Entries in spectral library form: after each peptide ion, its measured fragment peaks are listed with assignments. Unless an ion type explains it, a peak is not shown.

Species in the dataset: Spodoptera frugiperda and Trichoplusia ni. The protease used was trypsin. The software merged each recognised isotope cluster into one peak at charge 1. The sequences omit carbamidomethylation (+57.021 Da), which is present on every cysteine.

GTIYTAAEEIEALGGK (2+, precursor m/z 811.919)
- 1016.528;100 "y10"
- 1188.603;99 "y12"
- 1087.571;77 "y11"
- 254.150;76 "b3-H2O"
- 261.156;42 "y3"
- 445.279;35 "y5"
- 136.076;35 "imm Y"
- 687.405;29 "y7"
- 945.492;28 "y9"
- 816.449;27 "y8"
- 1351.663;27 "y13"
- 574.322;25 "y6"
- 374.240;22 "y4"
- 265.119;11 "internal YT"
- 330.132;8 "internal AEE"
- 272.160;7 "b3"
- 724.373;7 "y14-NH3++"
- 247.108;7 "internal YT-H2O"
- 237.122;6 "internal YT-CO"
Probability correct: 0.99

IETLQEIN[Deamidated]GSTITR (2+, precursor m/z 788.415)
- 749.384;100 "y7"
- 862.464;66 "y8"
- 991.497;53 "y9"
- 634.355;50 "y6"
- 1119.566;45 "y10"
- 243.134;33 "b2"
- 326.171;33 "b3-H2O"
- 344.183;30 "b3"
- 215.140;26 "a2"
- 1102.549;15 "y10-NH3"
- 1333.710;14 "y12"
- 175.120;10 "y1"
Probability correct: 0.99

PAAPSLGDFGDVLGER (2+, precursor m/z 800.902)
- 1361.671;100 "y13"
- 1064.504;49 "y10"
- 169.097;30 "b2"
- 892.453;29 "y8"
- 1264.617;26 "y12"
- 240.135;21 "b3"
- 1177.587;20 "y11"
- 1432.712;17 "y14"
- 573.336;13 "y5"
- 1007.481;11 "y9"
- 745.382;9 "y7"
- 141.103;9 "a2"
- 185.092;6 "internal PS"
- 470.228;5 "internal PSLGD"
- 361.181;4 "y3"
- 280.165;4 "internal PSL-H2O"
- 1503.747;3 "y15"
- 175.119;3 "y1"
- 256.130;3 "internal APS"
- 474.269;2 "y4"
- 298.177;2 "internal PSL"
- 167.081;2 "internal PS-H2O"
- 519.296;2 "b6-H2O"
- 424.219;2 "b5"
- 337.189;2 "b4"
- 157.097;2 "internal PS-CO"
- 1344.633;2 "y13-NH3"
- 120.081;2 "imm F"
- 173.129;1 "internal SL-CO"
- 201.123;1 "internal SL"
- 688.362;1 "y6"
Probability correct: 0.99